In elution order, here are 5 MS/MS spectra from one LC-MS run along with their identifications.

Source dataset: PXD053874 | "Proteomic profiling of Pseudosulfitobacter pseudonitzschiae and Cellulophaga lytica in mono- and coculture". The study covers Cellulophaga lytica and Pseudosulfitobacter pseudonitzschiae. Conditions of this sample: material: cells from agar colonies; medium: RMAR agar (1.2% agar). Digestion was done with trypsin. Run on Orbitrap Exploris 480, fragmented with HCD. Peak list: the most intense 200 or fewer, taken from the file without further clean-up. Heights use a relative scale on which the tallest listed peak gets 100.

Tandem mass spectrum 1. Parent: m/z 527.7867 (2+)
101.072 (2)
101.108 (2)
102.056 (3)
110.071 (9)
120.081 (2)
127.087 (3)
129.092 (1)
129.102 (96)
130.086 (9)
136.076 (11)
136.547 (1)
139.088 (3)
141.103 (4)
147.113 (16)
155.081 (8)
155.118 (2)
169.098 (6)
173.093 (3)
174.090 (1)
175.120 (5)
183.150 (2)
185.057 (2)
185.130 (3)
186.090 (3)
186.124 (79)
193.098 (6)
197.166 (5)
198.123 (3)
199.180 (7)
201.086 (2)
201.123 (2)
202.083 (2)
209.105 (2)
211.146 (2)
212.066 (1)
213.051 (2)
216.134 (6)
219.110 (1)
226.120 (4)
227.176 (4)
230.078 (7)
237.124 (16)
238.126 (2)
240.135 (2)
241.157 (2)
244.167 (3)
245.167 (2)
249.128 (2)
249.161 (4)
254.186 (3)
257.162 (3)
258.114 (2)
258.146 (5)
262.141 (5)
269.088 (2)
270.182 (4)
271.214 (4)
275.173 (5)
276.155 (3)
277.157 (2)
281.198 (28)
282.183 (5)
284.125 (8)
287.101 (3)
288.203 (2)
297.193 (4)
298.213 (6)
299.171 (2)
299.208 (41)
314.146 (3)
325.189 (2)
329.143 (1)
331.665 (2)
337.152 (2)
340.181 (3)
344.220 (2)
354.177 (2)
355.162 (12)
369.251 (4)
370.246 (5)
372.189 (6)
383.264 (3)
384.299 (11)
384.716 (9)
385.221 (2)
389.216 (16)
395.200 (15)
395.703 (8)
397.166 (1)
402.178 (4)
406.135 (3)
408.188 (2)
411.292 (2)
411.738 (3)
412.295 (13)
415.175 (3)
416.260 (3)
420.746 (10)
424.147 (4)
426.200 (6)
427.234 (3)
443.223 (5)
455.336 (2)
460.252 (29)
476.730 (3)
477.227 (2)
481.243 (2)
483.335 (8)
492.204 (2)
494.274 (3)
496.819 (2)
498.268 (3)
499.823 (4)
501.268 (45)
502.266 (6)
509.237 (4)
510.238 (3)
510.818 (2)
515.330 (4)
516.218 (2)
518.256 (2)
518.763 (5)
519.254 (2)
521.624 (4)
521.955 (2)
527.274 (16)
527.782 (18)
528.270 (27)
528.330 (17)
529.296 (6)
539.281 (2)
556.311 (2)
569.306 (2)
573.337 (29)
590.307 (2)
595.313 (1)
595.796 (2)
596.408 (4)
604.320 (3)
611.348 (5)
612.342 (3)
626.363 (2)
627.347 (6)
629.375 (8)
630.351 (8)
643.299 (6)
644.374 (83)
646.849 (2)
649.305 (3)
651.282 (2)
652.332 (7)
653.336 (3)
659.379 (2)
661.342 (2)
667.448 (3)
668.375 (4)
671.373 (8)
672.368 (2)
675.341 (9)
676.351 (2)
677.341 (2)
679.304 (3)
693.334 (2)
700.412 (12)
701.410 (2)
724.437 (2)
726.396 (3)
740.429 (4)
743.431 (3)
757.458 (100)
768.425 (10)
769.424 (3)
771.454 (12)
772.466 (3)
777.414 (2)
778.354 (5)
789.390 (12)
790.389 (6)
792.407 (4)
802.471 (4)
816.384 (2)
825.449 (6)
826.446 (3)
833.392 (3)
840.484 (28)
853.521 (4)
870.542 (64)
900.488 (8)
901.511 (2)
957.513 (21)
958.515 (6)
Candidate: PGEAANVQIR
Match confidence: high
PTMs: none
Bonds covered: 9 of 9
Protein match: TonB-dependent receptor plug (Celly_2491, F0RI27)
Order not fixed by the main ion series: none
What each peak is: immonium Q at 101.072 | immonium E at 102.056 | a2 at 127.087 | b2 at 155.081 | y1 at 175.120 | b3 at 284.125 | y2 at 288.203 | b4-18 at 337.152 | b4 at 355.162 | b5-18 at 408.188 | y3 at 416.260 | b5 at 426.200 | y4 at 515.330 | y5-17 at 612.342 | y5 at 629.375 | y6 at 700.412 | y6 13C at 701.410 | y7 at 771.454 | y8 at 900.488 | y9 at 957.513 | y9 13C at 958.515

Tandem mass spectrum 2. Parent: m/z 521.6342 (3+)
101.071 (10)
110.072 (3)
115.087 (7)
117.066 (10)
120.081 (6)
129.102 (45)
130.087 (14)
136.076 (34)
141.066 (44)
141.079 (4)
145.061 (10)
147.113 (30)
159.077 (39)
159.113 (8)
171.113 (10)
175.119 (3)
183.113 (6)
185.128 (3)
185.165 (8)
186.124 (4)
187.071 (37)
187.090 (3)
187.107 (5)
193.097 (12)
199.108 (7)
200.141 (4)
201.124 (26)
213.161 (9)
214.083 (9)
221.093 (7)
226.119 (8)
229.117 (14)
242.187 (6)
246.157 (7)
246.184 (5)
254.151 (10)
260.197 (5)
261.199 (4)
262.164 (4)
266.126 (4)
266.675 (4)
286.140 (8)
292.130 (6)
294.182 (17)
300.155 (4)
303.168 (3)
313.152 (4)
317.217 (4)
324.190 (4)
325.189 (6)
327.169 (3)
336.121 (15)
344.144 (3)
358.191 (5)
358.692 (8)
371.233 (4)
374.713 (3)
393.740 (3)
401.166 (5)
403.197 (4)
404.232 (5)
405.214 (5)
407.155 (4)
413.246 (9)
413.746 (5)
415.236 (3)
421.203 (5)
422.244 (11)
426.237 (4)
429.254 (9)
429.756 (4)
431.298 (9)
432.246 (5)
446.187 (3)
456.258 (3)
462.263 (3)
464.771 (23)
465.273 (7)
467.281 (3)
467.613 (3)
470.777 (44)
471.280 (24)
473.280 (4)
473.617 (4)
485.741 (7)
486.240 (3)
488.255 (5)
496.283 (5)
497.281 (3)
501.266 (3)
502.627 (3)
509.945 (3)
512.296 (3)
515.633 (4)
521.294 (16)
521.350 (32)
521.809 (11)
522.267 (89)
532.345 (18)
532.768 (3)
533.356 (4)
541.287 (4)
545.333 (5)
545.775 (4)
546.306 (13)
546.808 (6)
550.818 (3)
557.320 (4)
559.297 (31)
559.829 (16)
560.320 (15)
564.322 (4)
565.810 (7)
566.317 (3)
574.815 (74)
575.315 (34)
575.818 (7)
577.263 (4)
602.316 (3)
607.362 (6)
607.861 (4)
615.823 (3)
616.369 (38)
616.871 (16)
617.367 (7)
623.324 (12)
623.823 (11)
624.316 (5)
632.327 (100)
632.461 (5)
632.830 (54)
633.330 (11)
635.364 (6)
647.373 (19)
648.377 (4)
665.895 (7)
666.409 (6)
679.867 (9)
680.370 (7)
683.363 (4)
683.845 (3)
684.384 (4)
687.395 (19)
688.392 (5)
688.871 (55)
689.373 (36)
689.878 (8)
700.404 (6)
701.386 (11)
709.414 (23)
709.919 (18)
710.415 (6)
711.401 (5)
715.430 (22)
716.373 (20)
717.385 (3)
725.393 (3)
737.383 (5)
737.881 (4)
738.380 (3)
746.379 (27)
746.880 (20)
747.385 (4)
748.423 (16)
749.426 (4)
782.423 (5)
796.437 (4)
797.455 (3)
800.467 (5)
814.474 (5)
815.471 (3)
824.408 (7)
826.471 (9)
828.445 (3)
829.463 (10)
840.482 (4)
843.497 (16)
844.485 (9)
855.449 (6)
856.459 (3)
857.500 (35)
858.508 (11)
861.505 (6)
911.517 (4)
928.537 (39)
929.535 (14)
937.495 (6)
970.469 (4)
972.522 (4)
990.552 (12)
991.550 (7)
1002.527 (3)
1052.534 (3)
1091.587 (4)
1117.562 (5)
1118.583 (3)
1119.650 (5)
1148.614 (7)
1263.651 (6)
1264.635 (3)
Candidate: GSSVIKELTDTGKVK isolated at M+1
Match confidence: very high
PTMs: none
Bonds covered: 12 of 14
Protein match: Oxidoreductase domain protein (Celly_1603, F0RA83)
Order not fixed by the main ion series: G1-S2, G12-K13
What each peak is: a2 at 117.066 | y1-18 at 129.102 | y1-17 at 130.087 | b2 at 145.061 | y1 at 147.113 | b3-18 at 214.083 | y2 at 246.184 | y5^2+ at 266.675 | b4-18 at 313.152 | y6^2+ at 324.190 | int. IKE at 371.233 | y7^2+ at 374.713 | y8-18^2+ at 422.244 | b5-18 at 426.237 | y4 at 431.298 | y13^3+ at 473.280 | y13^3+ 13C at 473.617 | y5 at 532.345 | y10-18^2+ at 550.818 | y10^2+ at 559.829 | y11-18^2+ at 607.362 | y11-18^2+ 13C at 607.861 | y11^2+ at 616.369 | y11^2+ 13C at 616.871 | y11^2+ 13C2 at 617.367 | y6 at 647.373 | y6 13C at 648.377 | y12^2+ at 665.895 | b7-18 at 683.363 | y13-18^2+ at 700.404 | b7 at 701.386 | y13^2+ at 709.414 | y13^2+ 13C at 709.919 | y13^2+ 13C2 at 710.415 | y7 at 748.423 | y7 13C at 749.426 | b8-17 at 797.455 | b8 at 814.474 | b8 13C at 815.471 | y8-18 at 843.497 | y8-17 at 844.485 | y8 at 861.505 | y9-18 at 972.522 | y9 at 990.552 | y9 13C at 991.550

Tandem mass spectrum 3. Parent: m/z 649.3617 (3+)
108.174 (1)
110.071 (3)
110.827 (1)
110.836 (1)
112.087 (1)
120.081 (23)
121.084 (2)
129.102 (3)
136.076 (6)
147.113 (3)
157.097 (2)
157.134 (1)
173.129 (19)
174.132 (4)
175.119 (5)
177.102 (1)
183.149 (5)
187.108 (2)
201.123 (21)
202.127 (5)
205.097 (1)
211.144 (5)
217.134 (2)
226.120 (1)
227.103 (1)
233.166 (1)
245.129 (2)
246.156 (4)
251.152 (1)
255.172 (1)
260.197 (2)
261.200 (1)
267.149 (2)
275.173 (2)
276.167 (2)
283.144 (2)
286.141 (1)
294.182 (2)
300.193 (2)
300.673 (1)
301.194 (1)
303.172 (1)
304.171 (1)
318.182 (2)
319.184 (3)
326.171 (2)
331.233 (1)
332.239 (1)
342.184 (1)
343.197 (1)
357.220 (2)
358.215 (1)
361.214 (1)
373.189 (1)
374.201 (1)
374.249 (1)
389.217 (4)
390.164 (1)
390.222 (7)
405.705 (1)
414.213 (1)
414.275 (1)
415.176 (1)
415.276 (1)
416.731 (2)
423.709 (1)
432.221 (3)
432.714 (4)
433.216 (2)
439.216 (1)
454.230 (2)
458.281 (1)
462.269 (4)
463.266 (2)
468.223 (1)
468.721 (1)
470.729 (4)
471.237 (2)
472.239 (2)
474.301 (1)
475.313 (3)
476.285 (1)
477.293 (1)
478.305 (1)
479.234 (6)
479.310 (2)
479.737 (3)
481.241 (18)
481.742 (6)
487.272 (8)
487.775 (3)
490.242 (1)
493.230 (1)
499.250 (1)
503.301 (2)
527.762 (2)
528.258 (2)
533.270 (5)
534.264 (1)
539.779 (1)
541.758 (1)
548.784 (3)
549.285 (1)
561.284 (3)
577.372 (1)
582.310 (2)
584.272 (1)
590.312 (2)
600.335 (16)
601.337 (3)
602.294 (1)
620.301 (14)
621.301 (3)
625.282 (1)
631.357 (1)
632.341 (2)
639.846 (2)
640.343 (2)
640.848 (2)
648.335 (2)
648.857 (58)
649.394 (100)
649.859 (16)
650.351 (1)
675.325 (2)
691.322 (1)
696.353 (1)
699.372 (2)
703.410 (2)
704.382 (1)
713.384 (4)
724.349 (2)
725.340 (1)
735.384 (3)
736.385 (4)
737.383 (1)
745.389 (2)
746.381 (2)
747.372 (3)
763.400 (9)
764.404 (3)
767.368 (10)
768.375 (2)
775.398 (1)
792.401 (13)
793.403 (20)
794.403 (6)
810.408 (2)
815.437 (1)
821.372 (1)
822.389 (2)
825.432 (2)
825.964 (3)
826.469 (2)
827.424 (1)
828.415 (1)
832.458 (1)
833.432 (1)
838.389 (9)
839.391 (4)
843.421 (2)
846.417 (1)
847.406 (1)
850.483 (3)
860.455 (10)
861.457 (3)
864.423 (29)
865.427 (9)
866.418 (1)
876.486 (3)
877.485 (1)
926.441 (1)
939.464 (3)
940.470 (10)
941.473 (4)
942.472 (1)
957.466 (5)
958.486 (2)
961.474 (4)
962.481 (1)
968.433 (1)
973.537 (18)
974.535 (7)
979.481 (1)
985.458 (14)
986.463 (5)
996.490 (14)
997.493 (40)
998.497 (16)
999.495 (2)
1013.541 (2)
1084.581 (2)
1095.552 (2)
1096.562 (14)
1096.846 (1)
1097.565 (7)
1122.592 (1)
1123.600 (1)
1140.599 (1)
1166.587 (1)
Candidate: IDKNEIFLPLYPEVQK
Match confidence: very high
PTMs: none
Bonds covered: 8 of 15
Protein match: Amidase (Celly_0477, F0R9J0)
Order not fixed by the main ion series: I1-I6, P12-V14
What each peak is: immonium F at 120.081 | immonium F 13C at 121.084 | y1-18 at 129.102 | immonium Y at 136.076 | y1 at 147.113 | a2 at 201.123 | a2 13C at 202.127 | y2 at 275.173 | y5^2+ at 300.673 | int. PEV at 326.171 | int. FLP at 358.215 | int. YPE at 390.164 | b4-17 at 454.230 | b8^2+ at 487.272 | b8^2+ 13C at 487.775 | y5 at 600.335 | y5 13C at 601.337 | b6-17 at 696.353 | int. PLYPEV at 699.372 | b6 at 713.384 | y6-18 at 745.389 | y6-17 at 746.381 | y6 at 763.400 | y6 13C at 764.404 | a7 at 832.458 | b7-17 at 843.421 | y14-18^2+ at 850.483 | b7 at 860.455 | b7 13C at 861.457 | y7 at 876.486 | y7 13C at 877.485 | b8 at 973.537 | b8 13C at 974.535

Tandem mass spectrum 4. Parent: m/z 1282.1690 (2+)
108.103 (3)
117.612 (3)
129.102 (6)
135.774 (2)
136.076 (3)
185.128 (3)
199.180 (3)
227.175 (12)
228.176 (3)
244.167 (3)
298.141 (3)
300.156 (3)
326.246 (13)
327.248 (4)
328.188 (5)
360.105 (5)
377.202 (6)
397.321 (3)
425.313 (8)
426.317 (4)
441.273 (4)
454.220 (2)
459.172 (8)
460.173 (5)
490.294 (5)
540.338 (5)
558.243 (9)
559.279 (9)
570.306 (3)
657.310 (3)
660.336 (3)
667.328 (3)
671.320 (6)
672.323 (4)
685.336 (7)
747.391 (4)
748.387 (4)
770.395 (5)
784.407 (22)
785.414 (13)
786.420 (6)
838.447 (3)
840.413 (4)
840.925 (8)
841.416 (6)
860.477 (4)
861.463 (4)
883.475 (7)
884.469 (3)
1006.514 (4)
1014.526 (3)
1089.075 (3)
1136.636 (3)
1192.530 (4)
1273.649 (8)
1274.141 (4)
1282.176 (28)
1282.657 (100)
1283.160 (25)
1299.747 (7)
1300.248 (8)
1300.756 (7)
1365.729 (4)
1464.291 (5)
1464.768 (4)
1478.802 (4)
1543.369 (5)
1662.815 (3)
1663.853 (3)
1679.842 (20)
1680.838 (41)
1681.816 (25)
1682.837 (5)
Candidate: LLVVDEDVPGGC[+71.0371]SAYLLQEITEK isolated at M+1
Match confidence: high
Protein match: 3-methyl-2-oxobutanoate dehydrogenase (2-methylpropanoyl-transferring) (Celly_2779, F0RB19)
What each peak is: y1-18 at 129.102 | immonium Y at 136.076 | a2 at 199.180 | b2 at 227.175 | b3 at 326.246 | b3 13C at 327.248 | int. DED at 360.105 | y3 at 377.202 | a4 at 397.321 | b4 at 425.313 | b4 13C at 426.317 | int. VDED at 459.172 | int. VDED 13C at 460.173 | y4 at 490.294 | b5 at 540.338 | y6 at 747.391 | b7 at 784.407 | b7 13C at 785.414 | b7 13C2 at 786.420 | y15^2+ at 840.413 | y7 at 860.477 | b8 at 883.475 | y9 at 1136.636 | y15-17 at 1662.815 | y15 at 1679.842 | y15 13C at 1680.838

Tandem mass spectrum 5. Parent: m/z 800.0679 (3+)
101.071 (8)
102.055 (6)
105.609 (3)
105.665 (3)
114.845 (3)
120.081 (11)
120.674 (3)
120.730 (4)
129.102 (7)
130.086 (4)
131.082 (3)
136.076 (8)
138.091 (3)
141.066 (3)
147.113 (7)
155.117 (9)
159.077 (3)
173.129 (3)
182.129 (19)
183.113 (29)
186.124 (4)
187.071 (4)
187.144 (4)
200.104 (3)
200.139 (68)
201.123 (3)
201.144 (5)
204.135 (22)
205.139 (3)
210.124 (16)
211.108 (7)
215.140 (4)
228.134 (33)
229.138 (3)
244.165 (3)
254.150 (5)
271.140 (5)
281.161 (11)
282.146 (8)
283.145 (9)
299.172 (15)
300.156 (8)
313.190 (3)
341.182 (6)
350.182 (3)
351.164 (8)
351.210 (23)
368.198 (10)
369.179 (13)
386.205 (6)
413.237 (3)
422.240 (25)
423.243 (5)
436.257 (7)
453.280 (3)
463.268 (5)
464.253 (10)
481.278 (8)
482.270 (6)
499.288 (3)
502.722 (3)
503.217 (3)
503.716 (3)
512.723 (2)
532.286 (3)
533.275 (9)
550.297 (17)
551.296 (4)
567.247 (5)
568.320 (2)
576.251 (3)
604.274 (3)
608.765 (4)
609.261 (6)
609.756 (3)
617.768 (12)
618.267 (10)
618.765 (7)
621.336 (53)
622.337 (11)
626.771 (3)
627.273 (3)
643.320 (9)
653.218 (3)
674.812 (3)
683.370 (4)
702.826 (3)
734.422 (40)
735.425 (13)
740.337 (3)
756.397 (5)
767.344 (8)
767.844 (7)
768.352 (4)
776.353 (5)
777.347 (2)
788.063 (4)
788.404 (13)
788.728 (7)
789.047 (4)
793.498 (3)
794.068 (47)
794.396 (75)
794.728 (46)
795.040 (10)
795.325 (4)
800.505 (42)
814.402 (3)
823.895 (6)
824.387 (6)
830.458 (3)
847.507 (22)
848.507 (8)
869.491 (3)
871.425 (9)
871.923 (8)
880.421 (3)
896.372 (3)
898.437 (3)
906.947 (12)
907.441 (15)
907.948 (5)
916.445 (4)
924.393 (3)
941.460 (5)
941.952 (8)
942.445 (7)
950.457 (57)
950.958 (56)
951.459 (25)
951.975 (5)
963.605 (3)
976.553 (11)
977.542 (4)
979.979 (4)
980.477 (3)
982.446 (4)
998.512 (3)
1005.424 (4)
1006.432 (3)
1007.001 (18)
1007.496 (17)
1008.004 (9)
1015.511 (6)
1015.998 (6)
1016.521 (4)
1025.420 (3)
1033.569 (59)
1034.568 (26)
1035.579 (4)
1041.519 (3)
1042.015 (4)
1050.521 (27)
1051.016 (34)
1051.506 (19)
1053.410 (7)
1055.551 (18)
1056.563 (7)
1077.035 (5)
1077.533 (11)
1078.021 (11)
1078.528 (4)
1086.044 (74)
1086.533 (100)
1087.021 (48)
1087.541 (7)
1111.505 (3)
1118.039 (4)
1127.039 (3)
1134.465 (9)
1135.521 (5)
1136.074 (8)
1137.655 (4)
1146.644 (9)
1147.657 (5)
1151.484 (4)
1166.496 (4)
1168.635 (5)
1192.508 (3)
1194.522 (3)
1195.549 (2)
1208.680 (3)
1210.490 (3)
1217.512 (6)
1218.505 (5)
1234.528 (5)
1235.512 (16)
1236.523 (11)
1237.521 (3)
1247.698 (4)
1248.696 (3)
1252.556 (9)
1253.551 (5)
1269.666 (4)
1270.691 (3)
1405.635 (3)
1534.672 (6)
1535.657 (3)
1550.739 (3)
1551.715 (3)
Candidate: QVASISANNDETIGELIAQAFGK + a sodium ion in place of a proton (+21.982 Da) (site open)
Match confidence: high
Protein match: Chaperonin GroEL (groEL, F0RCC5)
What each peak is: a1 at 101.071 | immonium E at 102.055 | immonium F at 120.081 | y1-18 at 129.102 | y1-17 at 130.086 | int. AS-28 at 131.082 | int. AS-18 at 141.066 | y1 at 147.113 | int. AS at 159.077 | int. SI-28 at 173.129 | int. SI-18 at 183.113 | y2-18 at 186.124 | int. GE at 187.071 | int. TI-28 at 187.144 | int. AQ at 200.104 | a2 at 200.139 | int. SI at 201.123 | a2 13C at 201.144 | y2 at 204.135 | y2 13C at 205.139 | b2-18 at 210.124 | b2-17 at 211.108 | int. TI at 215.140 | b2 at 228.134 | b2 13C at 229.138 | int. AQA at 271.140 | b3-18 at 281.161 | b3-17 at 282.146 | b3 at 299.172 | int. IGE at 300.156 | int. IAQ at 313.190 | b4-18 at 368.198 | b4-17 at 369.179 | b4 at 386.205 | y4 at 422.240 | y4 13C at 423.243 | b5-18 at 481.278 | b5 at 499.288 | y5-17 at 533.275 | y5 at 550.297 | y5 13C at 551.296 | y6 at 621.336 | y6 13C at 622.337 | y7 at 734.422 | y7 13C at 735.425 | precursor-18^3+ at 794.068 | precursor-17^3+ at 794.396 | precursor-17^3+ 13C at 794.728 | y15^2+ at 814.402 | y8 at 847.507 | y8 13C at 848.507 | y16^2+ at 871.425 | y16^2+ 13C at 871.923 | y17-17^2+ at 898.437 | y17^2+ at 906.947 | y17^2+ 13C at 907.441 | y17^2+ 13C2 at 907.948 | y18-18^2+ at 941.460 | y18-17^2+ at 941.952 | y18^2+ at 950.457 | y18^2+ 13C at 950.958 | y18^2+ 13C2 at 951.459 | y9 at 976.553 | b10-17 at 1005.424 | b10-17 13C at 1006.432 | y19^2+ at 1007.001 | y19^2+ 13C at 1007.496 | y19^2+ 13C2 at 1008.004 | y10 at 1033.569 | y10 13C at 1034.568 | y10 13C2 at 1035.579 | y20-18^2+ at 1041.519 | y20-17^2+ at 1042.015 | y20^2+ at 1050.521 | y20^2+ 13C at 1051.016 | y21-18^2+ at 1077.035 | y21-17^2+ at 1077.533 | y21^2+ at 1086.044 | b11-17 at 1134.465 | y11 at 1146.644 | y11 13C at 1147.657 | b11 at 1151.484 | b12-18 at 1234.528 | b12-17 at 1235.512 | b12-17 13C at 1236.523 | b12-17 13C2 at 1237.521 | y12 at 1247.698 | y12 13C at 1248.696 | b12 at 1252.556 | b12 13C at 1253.551 | b14-17 at 1405.635 | b15-17 at 1534.672